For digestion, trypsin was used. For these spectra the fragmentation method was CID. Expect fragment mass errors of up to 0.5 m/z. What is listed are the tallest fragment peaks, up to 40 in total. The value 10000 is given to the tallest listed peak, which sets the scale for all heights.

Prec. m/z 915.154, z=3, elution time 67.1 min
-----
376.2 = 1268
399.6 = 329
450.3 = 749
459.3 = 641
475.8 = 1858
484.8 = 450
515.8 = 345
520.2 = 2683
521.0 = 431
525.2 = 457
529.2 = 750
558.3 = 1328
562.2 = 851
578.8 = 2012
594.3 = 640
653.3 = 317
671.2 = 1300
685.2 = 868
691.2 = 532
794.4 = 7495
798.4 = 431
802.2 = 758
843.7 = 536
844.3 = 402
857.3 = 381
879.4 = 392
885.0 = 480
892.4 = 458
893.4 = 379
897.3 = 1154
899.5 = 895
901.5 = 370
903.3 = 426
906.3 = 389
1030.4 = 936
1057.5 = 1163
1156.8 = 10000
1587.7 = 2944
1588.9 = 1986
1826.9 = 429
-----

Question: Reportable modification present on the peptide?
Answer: Yes, namely a TMT 6/10/11-plex tag on the N-terminus, carbamidomethylation on C4, carbamidomethylation on C12 and a TMT 6/10/11-plex tag on K21.

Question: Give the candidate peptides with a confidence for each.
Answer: (+229.16)-VPVC(+57.02)LTSAVPDC(+57.02)GQLPEESVK(+229.16), probability 0.99

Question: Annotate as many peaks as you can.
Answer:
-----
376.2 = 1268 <y1>
399.6 = 329 <unassigned>
450.3 = 749 <unassigned>
459.3 = 641 <y6(2+)>
475.8 = 1858 <unassigned>
484.8 = 450 <unassigned>
515.8 = 345 <y7(2+)>
520.2 = 2683 <unassigned>
521.0 = 431 <unassigned>
525.2 = 457 <b3>
529.2 = 750 <b8(2+)>
558.3 = 1328 <unassigned>
562.2 = 851 <y3>
578.8 = 2012 <b9(2+)>
594.3 = 640 <unassigned>
653.3 = 317 <unassigned>
671.2 = 1300 <unassigned>
685.2 = 868 <b4 or b11(2+)>
691.2 = 532 <y4>
794.4 = 7495 <y12(2+)>
798.4 = 431 <b5>
802.2 = 758 <y5-H2O>
843.7 = 536 <y13(2+)>
844.3 = 402 <unassigned>
857.3 = 381 <b14(2+)>
879.4 = 392 <y14(2+)>
885.0 = 480 <unassigned>
892.4 = 458 <unassigned>
893.4 = 379 <unassigned>
897.3 = 1154 <unassigned>
899.5 = 895 <b6>
901.5 = 370 <unassigned>
903.3 = 426 <unassigned>
906.3 = 389 <unassigned>
1030.4 = 936 <y7>
1057.5 = 1163 <b8>
1156.8 = 10000 <b9>
1587.7 = 2944 <y12>
1588.9 = 1986 <y12 isotope>
1826.9 = 429 <b15>
-----

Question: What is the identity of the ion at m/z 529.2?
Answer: The m/z 529.2 peak is b8(2+), meaning the first 8 residues (VPVCLTSA), charge 2+.

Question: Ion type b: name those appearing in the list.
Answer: b3, b5, b6, b8, b9, b14 and b15.

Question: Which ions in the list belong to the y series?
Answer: y1, y3, y4, y6, y7, y12, y13 and y14.

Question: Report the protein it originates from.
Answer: Cell adhesion molecule-related/down-regulated by oncogenes (CDON, Q4KMG0), residues 1157 to 1177.